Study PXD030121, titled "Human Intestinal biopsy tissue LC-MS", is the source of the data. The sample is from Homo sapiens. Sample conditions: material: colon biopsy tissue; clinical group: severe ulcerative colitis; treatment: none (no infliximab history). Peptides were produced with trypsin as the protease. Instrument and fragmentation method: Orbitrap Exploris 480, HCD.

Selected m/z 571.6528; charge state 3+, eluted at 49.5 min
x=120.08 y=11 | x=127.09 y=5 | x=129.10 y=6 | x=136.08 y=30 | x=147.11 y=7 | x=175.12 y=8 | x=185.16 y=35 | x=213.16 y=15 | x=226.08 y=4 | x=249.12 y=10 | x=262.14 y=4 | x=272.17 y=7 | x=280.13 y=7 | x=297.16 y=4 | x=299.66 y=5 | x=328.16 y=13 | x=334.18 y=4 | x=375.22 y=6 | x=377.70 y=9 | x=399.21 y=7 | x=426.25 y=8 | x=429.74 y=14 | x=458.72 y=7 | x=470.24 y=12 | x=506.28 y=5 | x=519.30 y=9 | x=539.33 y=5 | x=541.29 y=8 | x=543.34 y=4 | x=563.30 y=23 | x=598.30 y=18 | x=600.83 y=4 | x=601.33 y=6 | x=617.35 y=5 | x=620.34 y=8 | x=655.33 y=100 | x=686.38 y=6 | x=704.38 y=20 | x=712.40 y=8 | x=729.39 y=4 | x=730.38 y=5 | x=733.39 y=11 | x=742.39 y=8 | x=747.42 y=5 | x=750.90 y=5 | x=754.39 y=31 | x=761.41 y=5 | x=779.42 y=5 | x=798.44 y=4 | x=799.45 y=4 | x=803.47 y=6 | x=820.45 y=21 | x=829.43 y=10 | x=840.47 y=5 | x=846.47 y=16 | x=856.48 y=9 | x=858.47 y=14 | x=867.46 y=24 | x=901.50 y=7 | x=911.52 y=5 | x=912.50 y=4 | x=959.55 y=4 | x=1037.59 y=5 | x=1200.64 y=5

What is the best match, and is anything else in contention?
LVEK[Carbamyl]YGLLVGGAASHR (confidence 90%)

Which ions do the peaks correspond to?
136.08 → Imm-Y
175.12 → y1
185.16 → a2
213.16 → b2
262.14 → y5-H2O^2
299.66 → y6^2
328.16 → y7^2
334.18 → internal-YGL
377.70 → y8^2
399.21 → y3
470.24 → y4
519.30 → y11^2
541.29 → y5
598.30 → y6
600.83 → y12^2
601.33 → y12^2 isotope
655.33 → y7
686.38 → y13^2
733.39 → b6
742.39 → y14-NH3^2
750.90 → y14^2
754.39 → y8
761.41 → b15-NH3^2
846.47 → b7
959.55 → b8
1037.59 → y11
1200.64 → y12

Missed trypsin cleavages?
It has none.

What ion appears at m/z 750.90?
m/z 750.90 is identified as y14^2, representing the last 14 residues (EKYGLLVGGAASHR), charge 2+.

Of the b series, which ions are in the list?
b2, b6, b7 and b8.